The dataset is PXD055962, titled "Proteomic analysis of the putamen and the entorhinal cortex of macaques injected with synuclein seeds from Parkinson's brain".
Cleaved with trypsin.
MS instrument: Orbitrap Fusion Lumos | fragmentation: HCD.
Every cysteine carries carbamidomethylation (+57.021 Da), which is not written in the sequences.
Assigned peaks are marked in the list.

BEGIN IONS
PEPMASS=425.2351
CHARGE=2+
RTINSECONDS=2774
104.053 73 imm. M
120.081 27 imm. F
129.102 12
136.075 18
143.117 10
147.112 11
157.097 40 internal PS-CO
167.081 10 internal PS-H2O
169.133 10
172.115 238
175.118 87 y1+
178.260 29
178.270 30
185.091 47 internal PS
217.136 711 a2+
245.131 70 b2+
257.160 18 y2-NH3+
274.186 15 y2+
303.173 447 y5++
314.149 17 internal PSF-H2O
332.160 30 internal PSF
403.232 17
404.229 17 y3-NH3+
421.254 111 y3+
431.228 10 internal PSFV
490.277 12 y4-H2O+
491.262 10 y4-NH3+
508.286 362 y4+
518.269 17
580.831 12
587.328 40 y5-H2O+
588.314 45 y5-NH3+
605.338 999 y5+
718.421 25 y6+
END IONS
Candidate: MLPSFVR
Assignment confidence: near certain
Calculated mass: 848.4578 Da
Precursor mass error: -2.6 ppm
Intensity explained: 89%
Cleavages seen: 6 of 6
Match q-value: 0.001
Protein match: hexokinase (HK1, A0A8I5P3E1)
Protein positions: 515-521
Neutral mass: 848.456 Da